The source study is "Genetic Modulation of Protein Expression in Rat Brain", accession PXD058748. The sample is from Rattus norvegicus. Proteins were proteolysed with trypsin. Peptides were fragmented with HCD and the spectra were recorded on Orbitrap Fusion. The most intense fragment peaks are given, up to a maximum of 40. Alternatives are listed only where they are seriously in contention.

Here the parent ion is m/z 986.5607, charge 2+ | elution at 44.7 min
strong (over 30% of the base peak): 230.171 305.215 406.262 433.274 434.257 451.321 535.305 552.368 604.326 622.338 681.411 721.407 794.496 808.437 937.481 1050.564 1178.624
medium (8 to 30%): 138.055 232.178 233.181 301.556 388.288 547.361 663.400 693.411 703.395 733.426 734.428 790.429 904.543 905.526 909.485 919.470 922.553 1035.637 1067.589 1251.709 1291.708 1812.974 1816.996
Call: [TMTpro]-ETSVSEIQIETK[TMTpro] - very high, 99%
Molecular formula: C73[13C]14H148N16[15N]4O30
Precursor error: +2.4 ppm
Bonds covered: 11 of 11
Protein's organism: Rattus norvegicus
Measured neutral mass: 1971.107 Da
Residues the ladder does not order: none
Matched peaks: 451.321 y1 +K[TMTpro]; 552.368 y2 +T; 681.411 y3 +E; 794.496 y4 +I; 922.553 y5 +Q; 1035.637 y6 +I; 1251.709 y8 +SE; 434.257 b1 +[TMTpro]-E; 535.305 b2 +T; 622.338 b3 +S; 721.407 b4 +V; 808.437 b5 +S; 937.481 b6 +E; 1050.564 b7 +I; 1178.624 b8 +Q; 1291.708 b9 +I; 663.400 y3-H2O; 904.543 y5-H2O; 905.526 y5-NH3; 604.326 b3-H2O; 703.395 b4-H2O; 790.429 b5-H2O; 919.470 b6-H2O; 406.262 a1; 693.411 a4; 909.485 a6; 305.215 cleaved tag